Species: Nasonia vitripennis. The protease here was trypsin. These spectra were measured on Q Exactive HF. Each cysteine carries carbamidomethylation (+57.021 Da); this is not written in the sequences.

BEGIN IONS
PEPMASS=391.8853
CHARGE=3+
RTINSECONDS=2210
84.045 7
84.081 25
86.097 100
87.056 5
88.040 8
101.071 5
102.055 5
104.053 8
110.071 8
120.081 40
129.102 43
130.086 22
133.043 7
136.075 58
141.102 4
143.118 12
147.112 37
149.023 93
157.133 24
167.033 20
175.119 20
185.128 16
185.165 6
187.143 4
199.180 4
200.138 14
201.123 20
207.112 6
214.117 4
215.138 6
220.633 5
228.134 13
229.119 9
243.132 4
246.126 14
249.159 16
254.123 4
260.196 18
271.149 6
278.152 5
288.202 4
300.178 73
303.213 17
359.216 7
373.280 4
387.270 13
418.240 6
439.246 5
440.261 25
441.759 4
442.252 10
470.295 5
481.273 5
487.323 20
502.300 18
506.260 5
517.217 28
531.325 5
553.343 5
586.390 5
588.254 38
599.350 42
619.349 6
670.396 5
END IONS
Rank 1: NRMDAVNIIK, confident
Precursor mass error: +0.4 ppm
Source protein: Large ribosomal subunit protein uL23 N-terminal domain-containing protein (100119686, A0A7M7M2D1)
Position in protein: 160-169
Observed mass: 1172.634 Da
Fragment annotation: imm K-NH3 = 84.081 | imm L/I = 86.097 | a1 = 87.056 | imm D = 88.040 | imm M = 104.053 | y1-H2O = 129.102 | y1-NH3 = 130.086 | y1 = 147.112 | y3²⁺ = 187.143 | b2-NH3 = 254.123 | y2 = 260.196 | b2 = 271.149 | y3 = 373.280 | y4-NH3 = 470.295 | y4 = 487.323 | b4 = 517.217 | y5 = 586.390 | b5 = 588.254